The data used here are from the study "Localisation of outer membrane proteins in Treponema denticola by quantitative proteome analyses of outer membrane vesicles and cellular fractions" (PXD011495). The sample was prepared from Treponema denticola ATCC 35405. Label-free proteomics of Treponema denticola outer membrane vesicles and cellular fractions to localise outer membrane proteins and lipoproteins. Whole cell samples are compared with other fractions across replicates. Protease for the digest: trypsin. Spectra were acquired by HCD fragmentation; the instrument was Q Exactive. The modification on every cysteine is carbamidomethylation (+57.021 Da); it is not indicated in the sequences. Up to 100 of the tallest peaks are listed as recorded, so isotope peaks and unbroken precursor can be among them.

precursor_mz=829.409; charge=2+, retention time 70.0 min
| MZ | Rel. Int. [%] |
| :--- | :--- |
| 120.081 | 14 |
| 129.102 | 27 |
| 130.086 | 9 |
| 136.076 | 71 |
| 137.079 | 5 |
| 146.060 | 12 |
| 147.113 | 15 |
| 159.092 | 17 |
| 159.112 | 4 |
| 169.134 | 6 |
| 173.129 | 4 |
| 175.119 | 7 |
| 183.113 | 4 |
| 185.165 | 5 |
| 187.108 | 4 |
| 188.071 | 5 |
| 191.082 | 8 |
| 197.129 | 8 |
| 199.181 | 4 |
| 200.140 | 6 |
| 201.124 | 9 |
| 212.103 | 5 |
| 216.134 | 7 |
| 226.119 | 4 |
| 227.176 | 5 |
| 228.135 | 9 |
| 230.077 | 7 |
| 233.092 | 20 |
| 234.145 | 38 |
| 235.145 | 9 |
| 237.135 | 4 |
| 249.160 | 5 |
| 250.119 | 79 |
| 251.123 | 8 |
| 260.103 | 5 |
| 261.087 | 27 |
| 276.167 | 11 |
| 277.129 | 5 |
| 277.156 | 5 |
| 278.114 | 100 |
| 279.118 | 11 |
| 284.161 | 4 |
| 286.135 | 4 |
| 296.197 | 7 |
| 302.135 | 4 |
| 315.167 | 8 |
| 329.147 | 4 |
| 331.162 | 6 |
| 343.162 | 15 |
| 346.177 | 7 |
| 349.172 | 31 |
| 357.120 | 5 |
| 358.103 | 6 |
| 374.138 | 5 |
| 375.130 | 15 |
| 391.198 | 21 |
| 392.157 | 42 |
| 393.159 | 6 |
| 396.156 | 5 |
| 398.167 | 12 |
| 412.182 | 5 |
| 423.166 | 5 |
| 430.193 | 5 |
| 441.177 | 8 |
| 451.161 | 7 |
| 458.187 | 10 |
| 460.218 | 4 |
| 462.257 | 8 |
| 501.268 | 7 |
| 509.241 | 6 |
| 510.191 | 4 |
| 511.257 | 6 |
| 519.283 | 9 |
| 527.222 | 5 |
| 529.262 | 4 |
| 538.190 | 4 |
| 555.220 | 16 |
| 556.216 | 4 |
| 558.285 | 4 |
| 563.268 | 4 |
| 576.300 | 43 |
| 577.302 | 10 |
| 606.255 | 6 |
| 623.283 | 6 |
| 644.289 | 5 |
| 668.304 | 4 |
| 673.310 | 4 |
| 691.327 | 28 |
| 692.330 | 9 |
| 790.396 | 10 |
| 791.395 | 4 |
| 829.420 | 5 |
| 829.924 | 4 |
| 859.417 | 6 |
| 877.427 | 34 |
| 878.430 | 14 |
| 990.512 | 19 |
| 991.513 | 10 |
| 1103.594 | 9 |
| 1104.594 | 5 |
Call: NYNYLISVDGGIDSK
Confidence in the match: almost certain, 99%
Elemental formula: C73H112N18O26; Calculated mass: 1656.7995 Da; Matched intensity: 75%; Bond coverage: 13 of 14; From protein: Ribulose-phosphate 3-epimerase (rpe, Q73JH8); Neutral mass: 1656.803 Da; Order taken from the database: N1-Y2
Marked peaks:
129.102	y1-H2O
130.086	y1-NH3
136.076	immonium Y
137.079	immonium Y M+1
147.113	y1
159.112	internal SV-CO
173.129	internal IS-CO
183.113	internal IS-H2O
187.108	internal SV
199.181	internal LI-CO
201.124	internal IS
216.134	y2-H2O
227.176	internal LI
228.135	internal GGI
230.077	internal DGG
234.145	y2
249.160	internal YL-CO
250.119	a2
251.123	a2 M+1
260.103	b2-H2O
261.087	b2-NH3
277.156	internal YL
278.114	b2
279.118	b2 M+1
302.135	internal SVD
329.147	internal VDGG
331.162	y3-H2O
343.162	internal DGGI
349.172	y3
375.130	b3-NH3
391.198	internal NYL
392.157	b3
393.159	b3 M+1
441.177	internal YNY
462.257	y4
501.268	y5-H2O
519.283	y5
527.222	a4
538.190	b4-NH3
555.220	b4
558.285	y6-H2O
576.300	y6
577.302	y6 M+1
668.304	b5
673.310	y7-H2O
691.327	y7
692.330	y7 M+1
790.396	y8
791.395	y8 M+1
859.417	y9-H2O
877.427	y9
878.430	y9 M+1
990.512	y10
991.513	y10 M+1
1103.594	y11
1104.594	y11 M+1